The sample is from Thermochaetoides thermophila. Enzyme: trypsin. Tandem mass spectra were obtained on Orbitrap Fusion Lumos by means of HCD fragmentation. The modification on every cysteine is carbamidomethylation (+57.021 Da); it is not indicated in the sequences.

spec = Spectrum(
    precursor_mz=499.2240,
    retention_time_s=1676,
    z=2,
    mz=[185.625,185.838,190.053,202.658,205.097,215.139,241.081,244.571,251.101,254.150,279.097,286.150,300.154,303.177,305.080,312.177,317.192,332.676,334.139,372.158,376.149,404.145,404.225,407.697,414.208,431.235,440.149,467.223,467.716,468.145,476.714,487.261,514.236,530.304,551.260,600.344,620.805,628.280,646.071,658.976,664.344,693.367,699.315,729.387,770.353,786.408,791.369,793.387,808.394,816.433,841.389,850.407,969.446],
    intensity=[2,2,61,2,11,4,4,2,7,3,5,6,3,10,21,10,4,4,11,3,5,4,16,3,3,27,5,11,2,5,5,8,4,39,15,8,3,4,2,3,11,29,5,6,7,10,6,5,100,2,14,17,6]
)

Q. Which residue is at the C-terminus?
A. Arginine, written R.

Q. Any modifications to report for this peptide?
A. Yes, the following: acetylation on the N-terminus and oxidation on M1.

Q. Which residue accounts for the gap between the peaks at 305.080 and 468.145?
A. A gap of 163.065 fits tyrosine (Y), residue mass 163.063.

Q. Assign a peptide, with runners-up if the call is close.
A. (ac)-M(ox)DYVQQR [99%]

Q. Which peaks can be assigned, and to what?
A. y6 (808.39); b1 (190.05); y4 (530.30); y5 (693.37); y3 (431.24); b2 (305.08); prec-CH4SO 2+ (467.22); y2 (303.18); internal-DY-CO (251.10); y6-NH3 (791.37); y2-NH3 (286.15); internal-DY (279.10); b3 (468.15); a3 (440.15); b2-CH4SO (241.08); b3-CH4SO (404.15); y3-NH3 (414.21)
Likely co-fragmented peptide: FGELM(ox)SAAR (2+), giving b2 (205.10); y3 (317.19); b3 (334.14); y4 (404.23); y5 (551.26); y6 (664.34); y7 (793.39); y8 (850.41)